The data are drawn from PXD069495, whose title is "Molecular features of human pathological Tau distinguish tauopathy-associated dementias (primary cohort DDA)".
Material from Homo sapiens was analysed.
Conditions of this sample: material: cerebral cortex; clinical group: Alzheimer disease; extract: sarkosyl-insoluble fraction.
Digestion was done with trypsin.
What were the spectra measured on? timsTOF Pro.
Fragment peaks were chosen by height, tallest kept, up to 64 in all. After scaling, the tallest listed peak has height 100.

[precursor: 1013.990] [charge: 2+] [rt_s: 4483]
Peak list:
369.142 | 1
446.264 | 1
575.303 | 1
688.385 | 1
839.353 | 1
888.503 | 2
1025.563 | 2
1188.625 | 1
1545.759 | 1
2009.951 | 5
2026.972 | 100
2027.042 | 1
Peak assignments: 446.26 y4, 575.30 y5, 688.39 y6, 888.50 y8, 1025.56 y9, 1188.63 y10, 1545.76 y13, 369.14 b3, 839.35 b7, 2026.97 precursor
Top candidate: [Gln->pyro-Glu]-QEQIDNQYHSLLELGEK (strong, 90%)
Mods: cyclisation to pyroglutamate on the N-terminus
Calculated monoisotopic mass: 2025.9643 Da
Intensity explained: 95%
Bonds covered: 8 of 16
From protein: Isoform 3 of Spectrin alpha chain, non-erythrocytic 1 (SPTAN1, Q13813-3)
Precursor neutral mass: 2025.965 Da
Residues whose order the peaks leave open: Q1-Q3, D5-Q7, S10-L11, L14-K17